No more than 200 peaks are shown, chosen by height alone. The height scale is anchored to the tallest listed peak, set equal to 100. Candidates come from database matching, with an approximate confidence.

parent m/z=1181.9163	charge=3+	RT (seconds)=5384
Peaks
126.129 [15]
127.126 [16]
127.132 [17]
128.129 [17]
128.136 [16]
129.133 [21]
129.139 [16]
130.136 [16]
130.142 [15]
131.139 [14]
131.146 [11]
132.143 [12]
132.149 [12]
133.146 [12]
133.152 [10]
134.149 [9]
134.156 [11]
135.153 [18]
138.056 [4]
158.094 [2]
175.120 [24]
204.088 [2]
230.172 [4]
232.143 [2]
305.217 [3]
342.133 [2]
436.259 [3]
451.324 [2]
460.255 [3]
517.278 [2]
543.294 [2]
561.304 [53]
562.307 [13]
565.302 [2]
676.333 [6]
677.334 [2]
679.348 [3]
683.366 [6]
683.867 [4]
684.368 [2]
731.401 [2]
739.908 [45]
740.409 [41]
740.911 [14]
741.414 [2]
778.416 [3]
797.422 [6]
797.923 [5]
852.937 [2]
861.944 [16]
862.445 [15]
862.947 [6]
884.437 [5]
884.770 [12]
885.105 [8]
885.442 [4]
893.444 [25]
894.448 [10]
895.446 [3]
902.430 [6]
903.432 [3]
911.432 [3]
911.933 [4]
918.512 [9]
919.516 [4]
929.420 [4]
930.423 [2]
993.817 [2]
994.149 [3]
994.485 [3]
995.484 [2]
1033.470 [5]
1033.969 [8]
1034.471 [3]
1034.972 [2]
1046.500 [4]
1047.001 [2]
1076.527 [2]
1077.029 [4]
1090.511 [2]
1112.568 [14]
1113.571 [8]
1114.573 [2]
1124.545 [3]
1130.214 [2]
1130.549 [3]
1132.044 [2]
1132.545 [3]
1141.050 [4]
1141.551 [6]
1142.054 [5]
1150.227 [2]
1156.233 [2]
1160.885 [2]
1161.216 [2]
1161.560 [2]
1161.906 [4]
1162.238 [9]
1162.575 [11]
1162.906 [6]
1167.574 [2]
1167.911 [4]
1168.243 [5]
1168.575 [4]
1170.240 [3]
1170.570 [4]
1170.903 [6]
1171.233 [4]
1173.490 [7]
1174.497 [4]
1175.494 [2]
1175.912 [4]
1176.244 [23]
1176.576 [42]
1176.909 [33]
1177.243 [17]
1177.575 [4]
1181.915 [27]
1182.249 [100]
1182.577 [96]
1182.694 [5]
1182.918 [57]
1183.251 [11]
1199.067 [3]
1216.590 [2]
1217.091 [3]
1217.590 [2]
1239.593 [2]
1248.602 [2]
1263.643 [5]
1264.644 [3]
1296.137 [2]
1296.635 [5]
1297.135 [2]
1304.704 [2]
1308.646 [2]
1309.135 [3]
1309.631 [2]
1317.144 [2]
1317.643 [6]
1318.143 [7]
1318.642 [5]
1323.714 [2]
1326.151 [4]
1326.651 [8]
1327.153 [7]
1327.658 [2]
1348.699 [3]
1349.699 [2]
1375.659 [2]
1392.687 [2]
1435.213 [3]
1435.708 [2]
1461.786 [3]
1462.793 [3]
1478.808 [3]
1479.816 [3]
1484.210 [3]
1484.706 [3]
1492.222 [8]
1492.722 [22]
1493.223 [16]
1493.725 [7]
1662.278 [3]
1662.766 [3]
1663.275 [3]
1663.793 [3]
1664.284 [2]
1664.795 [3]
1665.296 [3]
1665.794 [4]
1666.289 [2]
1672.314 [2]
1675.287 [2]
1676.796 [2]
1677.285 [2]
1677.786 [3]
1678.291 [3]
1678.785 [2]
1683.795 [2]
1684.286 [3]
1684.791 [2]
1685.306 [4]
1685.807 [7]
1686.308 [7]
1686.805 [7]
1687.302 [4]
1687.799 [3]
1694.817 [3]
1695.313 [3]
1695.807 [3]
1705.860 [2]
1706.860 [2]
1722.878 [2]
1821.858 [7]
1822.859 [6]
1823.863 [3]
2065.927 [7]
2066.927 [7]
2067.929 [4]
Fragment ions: 175.120 is y1; 460.255 is y4; 561.304 is y5; 676.333 is y6; 902.430 is y8; 1112.568 is y10; 683.366 is y12^2; 1478.808 is y13; 739.908 is y13^2; 797.422 is y14^2; 1722.878 is y15; 861.944 is y15^2; 1076.527 is y18^2; 1141.050 is y19^2; 1326.151 is y22^2; 993.817 is y25^3; 436.259 is b1; 565.302 is b2; 679.348 is b3; 778.416 is b4; 893.444 is b5; 1263.643 is b8; 1392.687 is b9; 1821.858 is b12; 911.432 is b12^2; 2065.927 is b14; 1033.470 is b14^2; 1216.590 is b17^2; 1492.222 is b22^2; 158.094 is y1-NH3; 543.294 is y5-H2O; 1348.699 is y12-NH3; 1461.786 is y13-NH3; 731.401 is y13-NH3^2; 1705.860 is y15-NH3; 852.937 is y15-H2O^2; 1132.044 is y19-H2O^2; 1317.144 is y22-H2O^2; 1317.643 is y22-NH3^2; 1375.659 is b9-NH3; 1676.796 is b26-NH3^2; 1175.912 is precursor-H2O^3; 1176.244 is precursor-NH3^3; 1181.915 is precursor^3; 342.133 is internal PED; 305.217 is intact tag; 126.129 is reporter ion; 127.126 is reporter ion; 127.132 is reporter ion; 128.129 is reporter ion; 128.136 is reporter ion; 129.133 is reporter ion; 129.139 is reporter ion; 130.136 is reporter ion; 130.142 is reporter ion; 131.139 is reporter ion; 131.146 is reporter ion; 132.143 is reporter ion; 132.149 is reporter ion; 133.146 is reporter ion; 133.152 is reporter ion; 134.149 is reporter ion; 134.156 is reporter ion; 135.153 is reporter ion; 562.307 is y5 M+1; 677.334 is y6 M+1; 683.867 is y12^2 M+1; 684.368 is y12^2 M+2; 740.409 is y13^2 M+1; 740.911 is y13^2 M+2; 741.414 is y13^2 M+3; 797.923 is y14^2 M+1; 862.445 is y15^2 M+1; 862.947 is y15^2 M+2; 894.448 is b5 M+1; 895.446 is b5 M+2; 903.432 is y8 M+1; 911.933 is b12^2 M+1; 994.149 is y25^3 M+1; 994.485 is y25^3 M+2; 1033.969 is b14^2 M+1; 1034.471 is b14^2 M+2; 1034.972 is b14^2 M+3; 1077.029 is y18^2 M+1; 1113.571 is y10 M+1; 1114.573 is y10 M+2; 1132.545 is y19-H2O^2 M+1; 1141.551 is y19^2 M+1; 1142.054 is y19^2 M+2; 1176.576 is precursor-NH3^3 M+1; 1176.909 is precursor-NH3^3 M+2; 1177.243 is precursor-NH3^3 M+3; 1182.249 is precursor^3 M+1; 1182.577 is precursor^3 M+2; 1182.918 is precursor^3 M+3; 1217.091 is b17^2 M+1; 1217.590 is b17^2 M+2; 1264.644 is b8 M+1; 1318.143 is y22-NH3^2 M+1; 1318.642 is y22-NH3^2 M+2; 1326.651 is y22^2 M+1; 1327.153 is y22^2 M+2; 1327.658 is y22^2 M+3; 1349.699 is y12-NH3 M+1; 1462.793 is y13-NH3 M+1; 1479.816 is y13 M+1; 1492.722 is b22^2 M+1; 1493.223 is b22^2 M+2; 1493.725 is b22^2 M+3; 1677.285 is b26-NH3^2 M+1; 1677.786 is b26-NH3^2 M+2; 1678.291 is b26-NH3^2 M+3; 1706.860 is y15-NH3 M+1; 1822.859 is b12 M+1; 1823.863 is b12 M+2; 2066.927 is b14 M+1; 2067.929 is b14 M+2
Matches:
1) [TMTpro]-MENVDVRDEWQDEDLPRPLPEDTGVER (almost certain, 99%)
Modified residues: a TMTpro tag on the N-terminus; Theoretical neutral mass: 3542.6908 Da; Precursor mass error: +10.2 ppm; Explained intensity: 81%; Bonds covered: 17 of 26; Source protein: Caytaxin (Atcay, Q8BHE3); Location: 10-36; Organism: Mus musculus; Measured neutral mass: 3542.727 Da; Order not fixed by the main ion series: V6-D8, W10-D12, P16-R17, P18-L19, P20-E21, G24-E26

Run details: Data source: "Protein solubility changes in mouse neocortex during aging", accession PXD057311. The sample under study is from Mus musculus. Recorded for this sample: run type: fraction series; material: neocortex; fraction: basic pH fraction 30. For digestion, trypsin was used. Peptides were fragmented with HCD and the spectra were recorded on Orbitrap Exploris 480.